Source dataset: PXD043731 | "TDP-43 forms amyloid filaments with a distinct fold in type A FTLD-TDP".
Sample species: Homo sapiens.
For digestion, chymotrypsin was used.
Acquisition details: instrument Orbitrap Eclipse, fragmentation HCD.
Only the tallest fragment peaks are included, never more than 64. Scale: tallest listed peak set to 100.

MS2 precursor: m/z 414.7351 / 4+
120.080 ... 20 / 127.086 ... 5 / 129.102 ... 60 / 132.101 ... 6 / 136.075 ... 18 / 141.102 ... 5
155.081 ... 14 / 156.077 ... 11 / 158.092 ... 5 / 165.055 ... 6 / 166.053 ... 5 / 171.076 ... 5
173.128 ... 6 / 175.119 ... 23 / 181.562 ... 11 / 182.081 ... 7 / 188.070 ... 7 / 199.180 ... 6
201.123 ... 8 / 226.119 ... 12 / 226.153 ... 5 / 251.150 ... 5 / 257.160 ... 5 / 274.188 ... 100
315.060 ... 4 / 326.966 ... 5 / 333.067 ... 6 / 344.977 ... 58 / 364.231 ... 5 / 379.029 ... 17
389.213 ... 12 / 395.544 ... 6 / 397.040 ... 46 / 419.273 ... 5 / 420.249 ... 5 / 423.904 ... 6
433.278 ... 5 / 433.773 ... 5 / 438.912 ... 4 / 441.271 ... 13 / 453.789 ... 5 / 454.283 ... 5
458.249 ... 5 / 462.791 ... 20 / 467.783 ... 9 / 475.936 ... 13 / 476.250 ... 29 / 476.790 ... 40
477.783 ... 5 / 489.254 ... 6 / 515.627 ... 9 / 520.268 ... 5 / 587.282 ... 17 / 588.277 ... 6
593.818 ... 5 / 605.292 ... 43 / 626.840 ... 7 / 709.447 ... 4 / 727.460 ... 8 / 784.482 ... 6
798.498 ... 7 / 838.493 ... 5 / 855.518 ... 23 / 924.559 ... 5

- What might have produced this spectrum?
  RKKNLSPGAVESDVR 0.99

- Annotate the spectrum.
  [(158.092, "y1-NH3+"), (175.119, "y1+"), (226.119, "internal-PGA"), (257.160, "y2-NH3+"), (274.188, "y2+"), (364.231, "b6++"), (389.213, "y3+"), (441.271, "b8++"), (467.783, "b9-H2O++"), (476.250, "y4+"), (476.790, "b9++"), (587.282, "y5-H2O+"), (605.292, "y5+"), (709.447, "b6-H2O+"), (727.460, "b6+")]

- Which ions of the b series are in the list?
  b6, b8 and b9.

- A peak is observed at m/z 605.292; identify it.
  The ion at m/z 605.292 is y5+, corresponding to the last 5 residues (ESDVR), charge 1+.

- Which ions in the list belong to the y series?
  y1, y2, y3, y4 and y5.